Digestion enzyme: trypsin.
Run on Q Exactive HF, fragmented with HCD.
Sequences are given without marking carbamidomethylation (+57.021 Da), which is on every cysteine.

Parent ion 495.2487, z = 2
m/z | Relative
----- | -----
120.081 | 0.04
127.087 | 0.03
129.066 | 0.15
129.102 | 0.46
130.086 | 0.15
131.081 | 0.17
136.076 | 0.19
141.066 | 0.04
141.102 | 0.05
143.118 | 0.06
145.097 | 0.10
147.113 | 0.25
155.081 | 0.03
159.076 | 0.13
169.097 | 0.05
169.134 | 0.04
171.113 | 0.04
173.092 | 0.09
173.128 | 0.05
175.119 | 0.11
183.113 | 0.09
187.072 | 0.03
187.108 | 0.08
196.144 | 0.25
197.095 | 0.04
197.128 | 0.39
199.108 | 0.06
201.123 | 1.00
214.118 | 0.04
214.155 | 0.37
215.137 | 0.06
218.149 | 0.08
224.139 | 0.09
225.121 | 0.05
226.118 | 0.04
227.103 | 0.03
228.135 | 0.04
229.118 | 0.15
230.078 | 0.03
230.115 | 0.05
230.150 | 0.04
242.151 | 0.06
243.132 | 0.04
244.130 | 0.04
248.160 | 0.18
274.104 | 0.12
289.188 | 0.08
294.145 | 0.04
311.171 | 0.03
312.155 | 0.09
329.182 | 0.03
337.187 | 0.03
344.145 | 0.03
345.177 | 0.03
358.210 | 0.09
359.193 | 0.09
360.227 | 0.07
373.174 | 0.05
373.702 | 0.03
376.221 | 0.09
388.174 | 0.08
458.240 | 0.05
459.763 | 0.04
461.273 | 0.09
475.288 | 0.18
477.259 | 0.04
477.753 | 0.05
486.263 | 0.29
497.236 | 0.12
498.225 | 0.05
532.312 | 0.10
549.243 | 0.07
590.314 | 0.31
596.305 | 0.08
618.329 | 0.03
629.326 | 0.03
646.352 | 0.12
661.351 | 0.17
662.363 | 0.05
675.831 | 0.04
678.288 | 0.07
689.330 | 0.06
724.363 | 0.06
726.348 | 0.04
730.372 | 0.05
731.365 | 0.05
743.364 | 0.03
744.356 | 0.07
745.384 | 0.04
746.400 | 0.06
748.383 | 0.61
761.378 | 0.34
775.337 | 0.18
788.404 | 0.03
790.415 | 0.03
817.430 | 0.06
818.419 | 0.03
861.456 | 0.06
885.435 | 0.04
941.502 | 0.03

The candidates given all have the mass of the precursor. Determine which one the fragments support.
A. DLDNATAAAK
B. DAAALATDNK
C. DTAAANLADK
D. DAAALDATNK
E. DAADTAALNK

Answer: A, DLDNATAAAK. Ion matches (b and y): 10 for A, 3 for B, 1 for C, 3 for D and 2 for E.

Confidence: confident, 99%
Explained peaks: y1-H2O at 129.10 | y1-NH3 at 130.09 | y1 at 147.11 | a2 at 201.12 | int AAA at 214.12 | y2 at 218.15 | int ATA-H2O at 226.12 | b2 at 229.12 | int ATA at 244.13 | y3 at 289.19 | b3 at 344.15 | y4 at 360.23 | y5 at 461.27 | y6 at 532.31 | y7-NH3 at 629.33 | y7 at 646.35 | y8-H2O at 743.36 | y8-NH3 at 744.36 | y8 at 761.38